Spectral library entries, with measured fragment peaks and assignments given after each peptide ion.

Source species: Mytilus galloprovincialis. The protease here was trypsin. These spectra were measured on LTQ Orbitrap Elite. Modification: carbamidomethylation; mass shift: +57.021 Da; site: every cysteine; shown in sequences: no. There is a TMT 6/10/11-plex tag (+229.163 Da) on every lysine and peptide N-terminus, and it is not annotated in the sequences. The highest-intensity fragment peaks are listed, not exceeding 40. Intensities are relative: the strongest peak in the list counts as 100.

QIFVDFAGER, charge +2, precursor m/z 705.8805
110.071	12	?
120.080	52	F immonium
136.075	14	?
158.092	21	y1-17
159.076	8	?
175.118	63	y1
188.159	12	?
230.170	100	tag ion
233.164	9	?
235.107	11	?
248.180	11	?
251.255	68	?
253.254	71	?
255.248	73	?
257.254	85	?
257.267	74	?
259.261	80	?
259.274	80	?
261.158	9	?
261.268	95	?
330.233	38	a1
344.155	25	y3-17
351.310	11	?
358.228	64	b1
362.170	17	int(FVD)
376.275	10	?
401.191	9	?
415.193	10	y4-17
432.218	9	y4
471.311	44	b2
579.287	94	y5
618.379	37	b3
694.314	10	y6
832.474	62	b5
940.450	27	y8
1053.533	21	y9
1181.586	9	?
1252.629	10	?
1253.628	55	?
1256.637	21	?
Probability correct: 0.99

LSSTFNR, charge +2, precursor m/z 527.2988
112.087	13	R-17 immonium
120.081	69	F immonium
158.093	15	y1-17
175.119	66	y1
186.153	10	?
188.160	13	?
230.171	100	tag ion
238.082	10	?
248.181	13	?
251.248	84	?
253.255	76	?
255.109	16	?
257.256	97	?
257.268	74	?
258.109	16	?
259.262	76	?
261.269	79	?
272.136	34	y2-17
289.163	10	y2
315.260	21	a1
343.255	22	b1
402.178	10	?
419.203	11	y3-17
430.286	25	b2
499.310	14	b3-18
517.318	35	b3
574.342	12	?
590.372	33	a4
600.356	21	b4-18
618.367	62	b4
711.343	35	y6
737.438	12	a5
765.430	11	b5
824.427	11	?
878.447	11	?
880.444	13	?
895.461	28	?
896.463	76	?
898.469	34	?
1053.587	36	parent
Probability correct: 0.99